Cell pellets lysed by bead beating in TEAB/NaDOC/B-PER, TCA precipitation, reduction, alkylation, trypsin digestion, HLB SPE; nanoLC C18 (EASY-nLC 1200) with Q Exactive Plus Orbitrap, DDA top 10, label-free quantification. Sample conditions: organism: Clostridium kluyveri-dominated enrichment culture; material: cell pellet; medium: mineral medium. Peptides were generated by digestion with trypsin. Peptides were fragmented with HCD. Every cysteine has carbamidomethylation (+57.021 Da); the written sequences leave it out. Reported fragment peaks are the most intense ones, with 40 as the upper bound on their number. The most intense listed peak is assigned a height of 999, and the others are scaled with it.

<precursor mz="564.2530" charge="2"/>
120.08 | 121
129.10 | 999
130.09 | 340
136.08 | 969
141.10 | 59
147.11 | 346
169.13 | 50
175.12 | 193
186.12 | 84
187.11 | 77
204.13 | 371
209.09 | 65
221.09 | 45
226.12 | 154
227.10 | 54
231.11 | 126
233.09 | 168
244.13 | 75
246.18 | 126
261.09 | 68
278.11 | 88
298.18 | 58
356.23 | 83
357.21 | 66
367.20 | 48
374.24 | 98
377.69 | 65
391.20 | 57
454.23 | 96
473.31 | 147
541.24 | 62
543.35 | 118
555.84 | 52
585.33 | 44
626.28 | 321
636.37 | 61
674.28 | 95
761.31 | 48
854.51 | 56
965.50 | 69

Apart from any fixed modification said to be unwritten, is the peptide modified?
Yes, modified as follows: cyclisation to pyroglutamate on the N-terminus.

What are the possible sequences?
(pyro)-QFDKGDSYGK, probability 99%

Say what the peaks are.
y1-H2O 129.10, Imm-Y 136.08, y2 204.13, y1 147.11, y1-NH3 130.09, y6 626.28, a2 231.11, Imm-F 120.08, y4 454.23, b6 674.28, y2-H2O 186.12, y2-NH3 187.11, int DK 244.13, y7++ 377.69, b5-H2O 541.24, int FDK 391.20, y3 367.20, b7 761.31, int YG 221.09

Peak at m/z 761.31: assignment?
The signal at m/z 761.31 is annotated b7: the first 7 residues (QFDKGDS), charge 1+.

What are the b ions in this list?
b6 and b7.

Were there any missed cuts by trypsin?
Missed cleavage count: 1; located after K4.

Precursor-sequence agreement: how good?
The computed m/z is 564.2538; the error is therefore -1.5 ppm.